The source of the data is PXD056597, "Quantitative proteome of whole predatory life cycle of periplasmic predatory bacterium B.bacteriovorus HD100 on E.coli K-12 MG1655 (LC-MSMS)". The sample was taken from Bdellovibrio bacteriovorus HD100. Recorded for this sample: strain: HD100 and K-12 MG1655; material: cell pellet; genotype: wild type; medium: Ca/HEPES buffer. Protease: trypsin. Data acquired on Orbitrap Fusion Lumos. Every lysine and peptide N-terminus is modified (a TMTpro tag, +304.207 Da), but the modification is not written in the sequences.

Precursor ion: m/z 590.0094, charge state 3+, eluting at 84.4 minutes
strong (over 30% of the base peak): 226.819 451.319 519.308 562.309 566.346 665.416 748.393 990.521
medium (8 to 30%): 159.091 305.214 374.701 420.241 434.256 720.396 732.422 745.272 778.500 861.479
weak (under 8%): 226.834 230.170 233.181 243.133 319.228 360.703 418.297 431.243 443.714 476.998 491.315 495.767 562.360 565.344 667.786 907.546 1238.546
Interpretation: EQWLELVDK
Reliability: 0.99
Lower-ranked matches: none close
Calculated monoisotopic mass: 1767.0064 Da
Matched intensity: 57%
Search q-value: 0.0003
Taxon: Bdellovibrio bacteriovorus
Neutral mass: 1767.006 Da
Order not fixed by the main ion series: none
Assigned peaks:
ion	m/z
imm W	159.091
LE internal	243.133
whole tag	305.214
b1	434.256
y1	451.319
b2	562.309
y2	566.346
y3	665.416
a3	720.396
b3	748.393
y4	778.500
b4	861.479
y5	907.546
b5	990.521